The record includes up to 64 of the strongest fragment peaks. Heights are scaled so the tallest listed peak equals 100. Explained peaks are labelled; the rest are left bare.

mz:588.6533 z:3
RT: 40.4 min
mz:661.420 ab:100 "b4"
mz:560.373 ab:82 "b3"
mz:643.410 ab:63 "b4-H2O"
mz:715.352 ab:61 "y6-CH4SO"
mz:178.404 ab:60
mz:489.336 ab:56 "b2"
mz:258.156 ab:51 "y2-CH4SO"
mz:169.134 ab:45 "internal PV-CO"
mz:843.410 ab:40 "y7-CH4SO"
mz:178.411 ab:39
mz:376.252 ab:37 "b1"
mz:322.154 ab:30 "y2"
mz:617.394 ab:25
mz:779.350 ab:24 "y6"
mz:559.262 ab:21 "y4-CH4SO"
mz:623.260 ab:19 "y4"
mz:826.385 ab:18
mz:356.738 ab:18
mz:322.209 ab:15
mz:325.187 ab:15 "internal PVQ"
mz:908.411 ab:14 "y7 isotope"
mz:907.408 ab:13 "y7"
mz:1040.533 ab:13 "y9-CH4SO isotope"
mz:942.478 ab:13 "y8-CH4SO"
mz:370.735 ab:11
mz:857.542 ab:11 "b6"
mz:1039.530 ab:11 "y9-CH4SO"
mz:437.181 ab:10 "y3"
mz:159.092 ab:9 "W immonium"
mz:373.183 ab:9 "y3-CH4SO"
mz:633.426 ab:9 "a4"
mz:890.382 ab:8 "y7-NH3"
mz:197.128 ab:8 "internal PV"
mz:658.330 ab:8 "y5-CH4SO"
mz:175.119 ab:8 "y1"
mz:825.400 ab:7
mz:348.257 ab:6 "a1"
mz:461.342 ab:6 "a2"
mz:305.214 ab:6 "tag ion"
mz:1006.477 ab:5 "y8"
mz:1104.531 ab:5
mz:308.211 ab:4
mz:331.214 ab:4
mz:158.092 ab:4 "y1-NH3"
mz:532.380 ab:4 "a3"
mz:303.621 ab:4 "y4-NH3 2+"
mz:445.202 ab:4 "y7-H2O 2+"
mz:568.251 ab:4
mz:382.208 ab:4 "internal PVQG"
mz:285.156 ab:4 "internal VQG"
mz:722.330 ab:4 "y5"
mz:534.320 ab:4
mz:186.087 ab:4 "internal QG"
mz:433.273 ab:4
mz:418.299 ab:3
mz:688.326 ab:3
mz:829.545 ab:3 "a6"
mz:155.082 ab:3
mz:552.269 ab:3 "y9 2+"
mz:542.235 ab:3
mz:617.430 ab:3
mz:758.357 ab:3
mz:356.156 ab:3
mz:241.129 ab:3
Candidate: [+304.2071]-AIATPVQGVWDM[+15.9949]R (near certain)
Mods: a TMTpro tag on the N-terminus and oxidation on M12 | Theoretical neutral mass: 1762.9361 Da | Mass error: +1.1 ppm | Intensity explained: 78% | Backbone bonds with an ion: 12 of 12 | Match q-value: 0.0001 | Taxon: Homo sapiens | Measured neutral mass: 1762.938 Da | Order taken from the database: none

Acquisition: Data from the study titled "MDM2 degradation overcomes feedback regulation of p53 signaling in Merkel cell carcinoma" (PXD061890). Sample species: Homo sapiens. The digestion used trypsin. Run on Orbitrap Fusion Lumos, fragmented with HCD.